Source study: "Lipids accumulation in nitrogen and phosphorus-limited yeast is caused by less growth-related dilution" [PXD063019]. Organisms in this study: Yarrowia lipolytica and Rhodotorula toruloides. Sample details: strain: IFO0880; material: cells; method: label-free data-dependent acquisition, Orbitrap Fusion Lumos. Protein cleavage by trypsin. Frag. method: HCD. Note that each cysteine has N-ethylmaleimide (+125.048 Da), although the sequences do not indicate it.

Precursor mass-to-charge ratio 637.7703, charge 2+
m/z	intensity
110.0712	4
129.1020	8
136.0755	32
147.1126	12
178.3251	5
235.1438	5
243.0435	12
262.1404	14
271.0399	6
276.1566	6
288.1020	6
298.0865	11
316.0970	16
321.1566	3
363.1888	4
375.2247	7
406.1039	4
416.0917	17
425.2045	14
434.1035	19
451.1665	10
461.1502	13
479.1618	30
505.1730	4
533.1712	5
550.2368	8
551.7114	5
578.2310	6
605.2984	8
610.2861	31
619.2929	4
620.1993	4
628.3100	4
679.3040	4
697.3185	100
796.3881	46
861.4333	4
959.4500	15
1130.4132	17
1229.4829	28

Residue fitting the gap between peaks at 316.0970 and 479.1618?
Spacing 163.0648 -> tyrosine (Y), residue mass 163.0633.

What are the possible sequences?
CSYVSGQYDK
Confidence in the match: near certain, 99%

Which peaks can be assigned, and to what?
129.10 y_1-H2O | 136.08 immonium Y | 147.11 y_1 | 262.14 y_2 | 288.10 a_2 | 298.09 b_2-H2O | 316.10 b_2 | 425.20 y_3 | 451.17 a_3 | 461.15 b_3-H2O | 479.16 b_3 | 550.24 a_4 | 578.23 b_4 | 610.29 y_5 | 679.30 y_6-H2O | 697.32 y_6 | 796.39 y_7 | 959.45 y_8

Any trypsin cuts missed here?
No site was missed.

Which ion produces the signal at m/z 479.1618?
The ion b_3 gives the peak at m/z 479.1618; it corresponds to the first 3 residues (CSY), charge 1+.

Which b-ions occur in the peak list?
b2, b3 and b4.

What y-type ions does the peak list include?
y1, y2, y3, y5, y6, y7 and y8.